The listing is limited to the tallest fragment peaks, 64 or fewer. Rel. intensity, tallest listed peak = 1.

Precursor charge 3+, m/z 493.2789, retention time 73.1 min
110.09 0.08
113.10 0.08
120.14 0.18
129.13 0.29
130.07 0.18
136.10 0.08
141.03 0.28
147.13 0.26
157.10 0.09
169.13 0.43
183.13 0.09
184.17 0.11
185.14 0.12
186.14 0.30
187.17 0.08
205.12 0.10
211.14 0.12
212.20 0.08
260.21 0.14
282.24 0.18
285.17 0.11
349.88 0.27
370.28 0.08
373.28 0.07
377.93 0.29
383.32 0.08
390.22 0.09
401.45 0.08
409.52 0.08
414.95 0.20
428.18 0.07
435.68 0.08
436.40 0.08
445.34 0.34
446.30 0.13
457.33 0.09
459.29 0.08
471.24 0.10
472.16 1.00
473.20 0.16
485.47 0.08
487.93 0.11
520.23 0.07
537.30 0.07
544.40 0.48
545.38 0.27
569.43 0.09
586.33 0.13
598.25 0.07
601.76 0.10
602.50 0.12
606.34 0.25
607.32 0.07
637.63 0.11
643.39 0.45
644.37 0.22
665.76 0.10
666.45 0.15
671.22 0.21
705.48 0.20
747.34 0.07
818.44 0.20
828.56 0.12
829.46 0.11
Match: M[Oxidation]GANFLK[Carbamidomethyl]VVGQIK
Reliability: fairly confident, 90%
Precursor error: +1.8 ppm
Intensity explained: 34%
Backbone bonds with an ion: 9 of 12
Observed mass: 1476.815 Da
Fragment matches:
ion	m/z
imm(F)	120.14
y1-H2O	129.13
y1	147.13
b2	205.12
y2	260.21
y3-H2O	370.28
b4-NH3	373.28
b4	390.22
y7 2+	414.95
y4-NH3	428.18
y4	445.34
y4 M+1	446.30
y8 2+	471.24
b5-NH3	520.23
b5	537.30
y5	544.40
y11 2+	637.63
y6	643.39
y6 M+1	644.37
y7	828.56

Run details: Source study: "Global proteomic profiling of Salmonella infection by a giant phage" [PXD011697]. Derived from Salmonella phage SPN3US. Sample conditions: material: cells; medium: M9CA medium with glucose. The peptides come from proteins digested with trypsin. Instrument | Orbitrap Fusion Lumos. Fragments were measured at unit resolution, so match them within 0.5 m/z.